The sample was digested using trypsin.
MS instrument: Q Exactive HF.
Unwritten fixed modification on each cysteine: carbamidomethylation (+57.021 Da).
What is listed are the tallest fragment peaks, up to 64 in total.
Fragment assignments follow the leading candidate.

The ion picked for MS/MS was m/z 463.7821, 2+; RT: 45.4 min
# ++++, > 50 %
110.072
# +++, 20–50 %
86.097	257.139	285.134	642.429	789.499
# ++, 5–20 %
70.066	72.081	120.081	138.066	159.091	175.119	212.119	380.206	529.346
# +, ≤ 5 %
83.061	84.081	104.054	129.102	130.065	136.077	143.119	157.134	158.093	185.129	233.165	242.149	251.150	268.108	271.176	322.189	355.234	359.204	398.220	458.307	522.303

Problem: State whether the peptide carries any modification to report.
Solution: No reportable modification.

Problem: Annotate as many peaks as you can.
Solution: 110.072 imm H, 257.139 a2+, 642.429 y6+, 285.134 b2+, 789.499 y7+, 86.097 imm L/I, 175.119 y1+, 529.346 y5+, 380.206 b3-H2O+, 120.081 imm F, 242.149 int(IAG), 398.220 b3+, 458.307 y4+, 271.176 y2-NH3+, 157.134 int(IA-CO), 158.093 y1-NH3+, 185.129 int(IA), 355.234 int(IAGL)

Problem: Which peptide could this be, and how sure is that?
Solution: HFIAGLLR
Conf.: 0.99
Not ruled out: none in contention

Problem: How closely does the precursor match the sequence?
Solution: Calculated m/z: 463.7822; error: -0.1 ppm.

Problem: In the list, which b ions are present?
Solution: b2 and b3.

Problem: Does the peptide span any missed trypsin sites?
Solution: No.

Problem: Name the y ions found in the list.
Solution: y1, y4, y5, y6 and y7.